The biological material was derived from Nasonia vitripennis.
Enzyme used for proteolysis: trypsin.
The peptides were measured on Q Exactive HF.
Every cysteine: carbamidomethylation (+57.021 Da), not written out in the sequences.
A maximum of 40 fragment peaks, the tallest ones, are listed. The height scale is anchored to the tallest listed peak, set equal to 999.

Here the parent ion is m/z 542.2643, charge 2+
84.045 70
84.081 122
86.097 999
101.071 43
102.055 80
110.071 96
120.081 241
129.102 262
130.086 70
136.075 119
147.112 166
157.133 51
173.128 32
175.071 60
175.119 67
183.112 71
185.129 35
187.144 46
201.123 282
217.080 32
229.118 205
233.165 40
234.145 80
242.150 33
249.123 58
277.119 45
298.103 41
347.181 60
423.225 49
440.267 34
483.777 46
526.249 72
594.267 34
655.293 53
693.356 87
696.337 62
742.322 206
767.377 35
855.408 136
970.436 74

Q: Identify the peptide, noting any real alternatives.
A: LDISEYESK
How sure: very strong

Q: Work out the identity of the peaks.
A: 147.112: y1; 234.145: y2; 526.249: y4; 655.293: y5; 742.322: y6; 855.408: y7; 970.436: y8; 229.118: b2; 129.102: y1-18; 130.086: y1-17; 201.123: a2; 217.080: int. SE; 84.045: E-18 immonium; 84.081: K-17 immonium; 86.097: L/I immonium; 102.055: E immonium; 136.075: Y immonium